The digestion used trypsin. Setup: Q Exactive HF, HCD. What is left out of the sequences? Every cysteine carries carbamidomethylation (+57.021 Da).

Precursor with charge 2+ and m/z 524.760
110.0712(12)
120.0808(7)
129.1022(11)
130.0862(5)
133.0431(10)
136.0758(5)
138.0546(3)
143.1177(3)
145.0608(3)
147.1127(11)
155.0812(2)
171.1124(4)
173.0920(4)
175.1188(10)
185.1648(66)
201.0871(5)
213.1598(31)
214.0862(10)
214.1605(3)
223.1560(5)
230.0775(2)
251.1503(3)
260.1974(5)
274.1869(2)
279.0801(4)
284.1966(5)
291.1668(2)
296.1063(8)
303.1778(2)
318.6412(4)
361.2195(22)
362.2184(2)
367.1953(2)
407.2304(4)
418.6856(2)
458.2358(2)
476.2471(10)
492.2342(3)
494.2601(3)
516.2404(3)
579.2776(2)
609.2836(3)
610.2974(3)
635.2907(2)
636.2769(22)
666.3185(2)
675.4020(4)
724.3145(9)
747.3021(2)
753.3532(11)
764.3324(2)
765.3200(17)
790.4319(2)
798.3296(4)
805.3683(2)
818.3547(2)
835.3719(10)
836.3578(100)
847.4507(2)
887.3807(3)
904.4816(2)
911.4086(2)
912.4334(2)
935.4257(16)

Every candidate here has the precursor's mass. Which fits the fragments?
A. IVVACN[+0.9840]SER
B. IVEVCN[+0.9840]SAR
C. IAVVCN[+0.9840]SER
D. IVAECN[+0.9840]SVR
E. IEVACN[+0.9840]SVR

D
b and y ions that find a matching peak: 5 for A, 5 for B, 4 for C, 12 for D and 7 for E.

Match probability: 99%
Ions assigned: y1 175.12 | y2 274.19 | y3 361.22 | y4 476.25 | y5 636.28 | y5(2+) 318.64 | y6 765.32 | y7 836.36 | y7(2+) 418.69 | y8 935.43 | b2 213.16 | b3 284.20 | y4-H2O 458.24 | y6-H2O 747.30 | a2 185.16 | p-NH3(2+) 516.24 | int(VA-CO) 143.12 | int(VA) 171.11 | int(AE-CO) 173.09 | int(AE) 201.09 | Imm-C(cam) 133.04 | b2 iso1 214.16